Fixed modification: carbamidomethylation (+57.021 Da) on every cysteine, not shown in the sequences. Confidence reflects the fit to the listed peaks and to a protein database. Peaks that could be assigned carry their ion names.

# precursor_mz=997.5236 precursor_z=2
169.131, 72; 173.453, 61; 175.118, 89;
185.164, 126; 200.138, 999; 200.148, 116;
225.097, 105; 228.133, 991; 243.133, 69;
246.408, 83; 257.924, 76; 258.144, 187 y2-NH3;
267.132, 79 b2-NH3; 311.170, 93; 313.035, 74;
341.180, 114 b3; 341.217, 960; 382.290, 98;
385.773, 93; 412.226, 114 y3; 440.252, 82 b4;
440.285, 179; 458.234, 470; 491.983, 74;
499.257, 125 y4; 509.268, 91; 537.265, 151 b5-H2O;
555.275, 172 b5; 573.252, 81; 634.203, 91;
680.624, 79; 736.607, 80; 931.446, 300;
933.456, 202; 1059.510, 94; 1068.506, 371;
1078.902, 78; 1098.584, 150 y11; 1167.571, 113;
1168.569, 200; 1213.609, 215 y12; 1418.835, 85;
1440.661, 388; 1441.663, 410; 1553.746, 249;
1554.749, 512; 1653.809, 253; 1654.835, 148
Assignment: (+26.02)-EKGVDLIDVSSGGLVSHQK
Probability: 35%
Other candidates: -
Precursor neutral mass: 1993.033 Da

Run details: Biological source: Flavobacterium johnsoniae UW101. enzyme=trypsin. The instrument in this experiment was Orbitrap Fusion Lumos.